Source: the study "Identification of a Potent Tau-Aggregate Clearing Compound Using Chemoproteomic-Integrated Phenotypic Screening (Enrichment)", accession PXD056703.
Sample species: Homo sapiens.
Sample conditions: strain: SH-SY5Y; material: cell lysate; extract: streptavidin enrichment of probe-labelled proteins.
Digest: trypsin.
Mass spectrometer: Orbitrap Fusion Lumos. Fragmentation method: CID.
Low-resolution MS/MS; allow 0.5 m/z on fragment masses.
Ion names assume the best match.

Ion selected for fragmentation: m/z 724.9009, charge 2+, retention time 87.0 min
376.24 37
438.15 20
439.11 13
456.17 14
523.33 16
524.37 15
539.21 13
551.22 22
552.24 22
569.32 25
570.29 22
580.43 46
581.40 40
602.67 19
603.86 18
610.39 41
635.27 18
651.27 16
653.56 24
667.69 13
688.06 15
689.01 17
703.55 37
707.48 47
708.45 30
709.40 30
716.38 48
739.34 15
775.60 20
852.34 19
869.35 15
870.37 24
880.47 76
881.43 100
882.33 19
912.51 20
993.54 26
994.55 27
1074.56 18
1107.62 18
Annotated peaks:
376.24: y1 +K[TMT6plex]
523.33: y2 +F
580.43: y3 +G
708.45: y5 +GA
880.47: y7 +GD
993.54: y8 +I
456.17: b4
569.32: b5 +I
869.35: b9
438.15: b4-H2O
551.22: b5-H2O
552.24: b5-NH3
852.34: b9-NH3
Peptide call: ENVLIGDGAGFK[TMT6plex]
Certainty: 0.99
Modified residues: a TMT 6/10/11-plex tag on K12
Molecular formula: C62[13C]4H106N15[15N]O20
Calculated mass: 1447.7874 Da
Share of listed intensity explained: 34%
Protein: Medium-chain specific acyl-CoA dehydrogenase, mitochondrial (ACADM, P11310)
Organism: Homo sapiens
Precursor neutral mass: 1447.787 Da
Order not fixed by the main ion series: E1-L4, G6-D7, G8-A9